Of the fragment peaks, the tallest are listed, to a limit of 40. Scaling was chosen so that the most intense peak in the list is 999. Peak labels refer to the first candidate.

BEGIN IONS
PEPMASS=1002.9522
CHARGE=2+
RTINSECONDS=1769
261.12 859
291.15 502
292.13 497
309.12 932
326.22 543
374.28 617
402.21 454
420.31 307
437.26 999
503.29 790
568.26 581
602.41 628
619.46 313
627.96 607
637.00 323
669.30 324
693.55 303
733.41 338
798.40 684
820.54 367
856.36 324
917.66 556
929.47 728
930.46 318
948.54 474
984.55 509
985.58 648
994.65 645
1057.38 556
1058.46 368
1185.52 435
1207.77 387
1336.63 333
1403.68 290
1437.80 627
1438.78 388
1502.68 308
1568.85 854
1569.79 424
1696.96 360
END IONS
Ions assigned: 261.12 -> y2 +NK, 374.28 -> y3 +I, 503.29 -> y4 +E, 602.41 -> y5 +V, 733.41 -> y6 +M, 820.54 -> y7 +S, 948.54 -> y8 +Q, 1207.77 -> y10 +MQ, 1336.63 -> y11 +E, 1437.80 -> y12 +T, 1568.85 -> y13 +M, 1696.96 -> y14 +Q, 917.66 -> y15++ +H, 309.12 -> b3 +GNH, 437.26 -> b4 +Q, 568.26 -> b5 +M, 669.30 -> b6 +T, 798.40 -> b7 +E, 929.47 -> b8 +M, 1057.38 -> b9 +Q, 1185.52 -> b10 +Q, 637.00 -> b11++ +S, 1403.68 -> b12 +M, 1502.68 -> b13 +V, 291.15 -> b3-H2O, 930.46 -> b8 M+1, 1058.46 -> b9 M+1, 1438.78 -> y12 M+1, 1569.79 -> y13 M+1
Rank 1: GNHQMTEMQQSMVEINK
Match probability: 0.99
Bonds covered: 14 of 16
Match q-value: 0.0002
Precursor neutral mass: 2003.890 Da

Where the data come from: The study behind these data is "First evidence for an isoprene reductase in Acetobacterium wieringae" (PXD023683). Sample conditions: organism: enrichment culture (Acetobacterium wieringae and Comamonas sp.); material: cells; medium: H2/bicarbonate minimal medium; treatment: no isoprene; time: 10 days. Proteolytic enzyme: trypsin. Measured on Orbitrap Fusion Lumos (HCD). Expect fragment mass errors of up to 0.5 m/z.